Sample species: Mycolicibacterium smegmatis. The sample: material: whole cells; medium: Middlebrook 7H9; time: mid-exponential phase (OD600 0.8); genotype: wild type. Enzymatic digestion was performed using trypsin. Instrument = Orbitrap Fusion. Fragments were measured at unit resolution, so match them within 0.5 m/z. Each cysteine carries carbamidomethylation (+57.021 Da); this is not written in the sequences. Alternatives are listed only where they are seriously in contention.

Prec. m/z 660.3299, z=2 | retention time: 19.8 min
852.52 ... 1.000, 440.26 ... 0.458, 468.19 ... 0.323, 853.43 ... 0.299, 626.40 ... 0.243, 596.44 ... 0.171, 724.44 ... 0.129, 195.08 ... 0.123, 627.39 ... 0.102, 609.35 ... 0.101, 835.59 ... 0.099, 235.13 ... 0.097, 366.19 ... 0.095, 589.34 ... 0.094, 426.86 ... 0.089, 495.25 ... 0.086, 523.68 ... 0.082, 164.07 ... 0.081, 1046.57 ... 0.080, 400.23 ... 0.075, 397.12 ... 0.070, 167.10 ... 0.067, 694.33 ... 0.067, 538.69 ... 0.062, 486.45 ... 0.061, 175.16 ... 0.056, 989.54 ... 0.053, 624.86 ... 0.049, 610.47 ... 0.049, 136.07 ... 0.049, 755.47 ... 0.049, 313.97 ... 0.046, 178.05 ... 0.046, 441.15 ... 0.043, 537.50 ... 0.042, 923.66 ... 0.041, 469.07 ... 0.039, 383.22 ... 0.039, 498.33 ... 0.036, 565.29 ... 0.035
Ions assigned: 400.23 -> y3 +RPK, 626.40 -> y5 +PE, 755.47 -> y6 +E, 852.52 -> y7 +P, 426.86 -> y7 2+, 989.54 -> y8 +H, 495.25 -> y8 2+, 1046.57 -> y9 +G, 523.68 -> y9 2+, 589.34 -> y10 2+ +M, 624.86 -> y11 2+ +A, 468.19 -> b5, 565.29 -> b6 +P, 694.33 -> b7 +E, 383.22 -> y3-NH3, 609.35 -> y5-NH3, 486.45 -> y8-H2O 2+, 440.26 -> a5, 469.07 -> b5 iso1, 610.47 -> y5-NH3 iso1, 627.39 -> y5 iso1, 853.43 -> y7 iso1
Ranking:
* AAMGHPEPERPK: very high, 99%
PTMs: none; Molecular formula: C56H90N18O17S; Bonds covered: 8 of 11; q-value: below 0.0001; Observed mass: 1318.645 Da